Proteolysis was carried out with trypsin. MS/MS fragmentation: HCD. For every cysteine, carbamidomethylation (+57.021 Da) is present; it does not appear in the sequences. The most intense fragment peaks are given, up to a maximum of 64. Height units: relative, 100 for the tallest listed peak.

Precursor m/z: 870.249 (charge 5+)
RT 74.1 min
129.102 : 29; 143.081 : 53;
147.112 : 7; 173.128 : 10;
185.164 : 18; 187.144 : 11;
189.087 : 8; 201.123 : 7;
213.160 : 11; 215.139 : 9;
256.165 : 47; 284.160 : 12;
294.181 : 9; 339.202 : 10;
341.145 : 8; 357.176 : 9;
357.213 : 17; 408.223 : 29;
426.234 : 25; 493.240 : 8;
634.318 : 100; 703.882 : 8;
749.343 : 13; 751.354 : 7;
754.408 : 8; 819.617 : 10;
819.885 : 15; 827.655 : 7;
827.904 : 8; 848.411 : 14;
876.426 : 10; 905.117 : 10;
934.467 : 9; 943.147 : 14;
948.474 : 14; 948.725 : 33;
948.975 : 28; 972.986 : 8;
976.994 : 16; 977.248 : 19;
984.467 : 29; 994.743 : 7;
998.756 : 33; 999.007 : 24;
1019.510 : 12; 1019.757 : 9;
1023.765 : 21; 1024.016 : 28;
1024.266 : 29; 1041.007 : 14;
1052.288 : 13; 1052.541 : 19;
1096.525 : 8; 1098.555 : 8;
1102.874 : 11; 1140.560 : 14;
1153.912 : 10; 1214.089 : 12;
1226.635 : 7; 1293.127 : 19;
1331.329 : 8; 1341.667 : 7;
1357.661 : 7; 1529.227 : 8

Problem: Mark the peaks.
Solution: {"129.10": "y1-H2O", "143.08": "b1", "147.11": "y1", "173.13": "int SL-CO", "187.14": "int LT-CO", "189.09": "int TS", "201.12": "int SL", "215.14": "int LT", "256.17": "b2", "294.18": "y2", "339.20": "b3-H2O", "341.15": "int PEN", "357.18": "int LGDA", "357.21": "b3", "408.22": "y3", "426.23": "b4-H2O", "493.24": "y8++", "634.32": "y5", "703.88": "b13++", "749.34": "y6", "751.35": "y12++", "819.89": "y13++", "848.41": "y7", "876.43": "y14++", "905.12": "y23+++", "984.47": "y16++", "1041.01": "y17++", "1096.53": "y18-NH3++", "1098.56": "y9", "1102.87": "y28+++", "1140.56": "y19++", "1214.09": "y20++", "1293.13": "y22++", "1341.67": "y11"}

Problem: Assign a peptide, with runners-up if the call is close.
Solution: [+43.0058]-VLTSLGDAIKHLDDLKGTFAQLSELHCDKLHVDPENFK
Match confidence: almost certain

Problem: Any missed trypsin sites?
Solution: The sequence shows 3: after K10, K16 and K29.